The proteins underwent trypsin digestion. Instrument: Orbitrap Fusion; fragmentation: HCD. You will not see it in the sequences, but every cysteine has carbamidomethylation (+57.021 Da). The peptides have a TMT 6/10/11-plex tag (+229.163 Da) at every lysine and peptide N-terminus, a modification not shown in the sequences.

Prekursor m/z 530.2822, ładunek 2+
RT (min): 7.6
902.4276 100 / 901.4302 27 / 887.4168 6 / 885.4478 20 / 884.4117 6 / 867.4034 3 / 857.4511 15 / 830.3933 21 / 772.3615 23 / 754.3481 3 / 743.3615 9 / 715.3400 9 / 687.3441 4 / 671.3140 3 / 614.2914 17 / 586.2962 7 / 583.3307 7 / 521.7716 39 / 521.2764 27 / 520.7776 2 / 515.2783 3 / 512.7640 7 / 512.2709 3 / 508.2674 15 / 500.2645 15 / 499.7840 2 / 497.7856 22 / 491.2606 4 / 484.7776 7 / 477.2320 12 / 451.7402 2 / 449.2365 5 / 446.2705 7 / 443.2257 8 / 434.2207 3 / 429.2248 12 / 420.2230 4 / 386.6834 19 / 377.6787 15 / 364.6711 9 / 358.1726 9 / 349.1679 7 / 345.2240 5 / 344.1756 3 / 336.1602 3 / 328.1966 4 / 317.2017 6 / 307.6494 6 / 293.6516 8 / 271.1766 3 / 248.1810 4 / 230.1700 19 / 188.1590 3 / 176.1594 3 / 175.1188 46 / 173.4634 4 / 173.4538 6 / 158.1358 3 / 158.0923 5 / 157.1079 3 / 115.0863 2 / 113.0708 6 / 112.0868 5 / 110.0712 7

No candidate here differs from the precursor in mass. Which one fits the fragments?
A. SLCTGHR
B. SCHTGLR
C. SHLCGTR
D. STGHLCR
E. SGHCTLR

B: SCHTGLR. Matched b and y fragment ions: 5 for A, 14 for B, 5 for C, 5 for D and 9 for E.

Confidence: 0.99
What each peak is:
175.1188 → y1
521.7716 → p-NH3^2
521.2764 → p-H2O^2
772.3615 → b5
885.4478 → b6
386.6834 → b5^2
230.1700 → intact tag
614.2914 → b3
857.4511 → a6
377.6787 → b5-H2O^2
477.2320 → b2
743.3615 → y6
715.3400 → b4
358.1726 → b4^2
443.2257 → b6^2
583.3307 → y5
349.1679 → b4-H2O^2
586.2962 → a3
110.0712 → imm. H
446.2705 → y4
317.2017 → b1
158.0923 → y1-NH3
449.2365 → a2
345.2240 → y3
112.0868 → imm. R-NH3
328.1966 → y3-NH3
687.3441 → a4
157.1079 → y1-H2O
271.1766 → y2-NH3
754.3481 → b5-H2O
434.2207 → b6-H2O^2